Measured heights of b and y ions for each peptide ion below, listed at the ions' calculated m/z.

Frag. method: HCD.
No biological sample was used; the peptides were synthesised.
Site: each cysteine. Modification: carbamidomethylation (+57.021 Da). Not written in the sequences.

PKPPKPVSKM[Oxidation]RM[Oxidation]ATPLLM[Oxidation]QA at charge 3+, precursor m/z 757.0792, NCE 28
218.114 = 39.97 y2
226.155 = 72.22 b2
323.208 = 15.19 b3
365.149 = 35.99 y3
478.233 = 9.14 y4
688.370 = 13.78 y6
791.434 = 13.49 b14^2
861.441 = 2.75 y15^2
896.502 = 28.93 b16^2
953.044 = 56.01 b17^2
974.015 = 8.49 y17^2
1022.541 = 100.00 y18^2
1026.562 = 45.97 b18^2

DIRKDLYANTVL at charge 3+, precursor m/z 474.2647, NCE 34
132.102 = 100.00 y1
229.118 = 41.06 b2
231.170 = 2.90 y2
257.161 = 5.69 b4^2
314.674 = 2.44 b5^2
385.219 = 5.50 b3
452.748 = 7.48 b7^2
488.267 = 17.97 b8^2
513.314 = 4.59 b4
545.288 = 12.32 b9^2
595.812 = 6.12 b10^2
628.341 = 10.75 b5
645.346 = 13.34 b11^2
741.425 = 7.34 b6
793.445 = 2.46 y7
904.489 = 7.97 b7
975.526 = 9.35 b8
1089.569 = 4.23 b9

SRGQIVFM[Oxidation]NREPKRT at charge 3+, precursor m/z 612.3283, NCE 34
120.066 = 10.14 y1
244.140 = 42.58 b2
276.167 = 12.24 y2
301.162 = 22.71 b3
393.733 = 12.72 y6^2
429.220 = 41.87 b4
450.754 = 35.91 y7^2
501.314 = 73.19 y4
542.305 = 100.00 b5
630.357 = 32.74 y5
641.373 = 68.16 b6
647.340 = 23.74 y10^2
667.835 = 33.86 b11^2
703.882 = 18.53 y11^2
780.409 = 29.74 b13^2
788.441 = 35.55 b7
796.422 = 56.98 y13^2

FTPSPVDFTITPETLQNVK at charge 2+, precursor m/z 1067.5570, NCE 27
147.113 = 2.59 y1
246.181 = 1.62 y2
249.123 = 8.63 b2
346.176 = 1.33 b3
360.224 = 5.47 y3
433.208 = 6.48 b4
488.283 = 5.62 y4
530.261 = 0.92 b5
601.367 = 2.87 y5
629.329 = 3.79 b6
702.414 = 4.61 y6
744.356 = 8.28 b7
831.457 = 0.85 y7
851.457 = 33.30 y15^2
891.425 = 4.74 b8
894.973 = 3.04 y16^2
928.510 = 60.16 y8
943.499 = 100.00 y17^2
992.472 = 2.91 b9
994.023 = 7.67 y18^2
1029.557 = 57.03 y9
1105.556 = 4.03 b10
1142.642 = 20.20 y10
1206.604 = 3.80 b11
1243.689 = 25.83 y11
1390.758 = 14.26 y12
1505.785 = 12.99 y13
1604.853 = 2.43 y14
1701.906 = 16.69 y15
1788.938 = 2.58 y16
1885.991 = 1.91 y17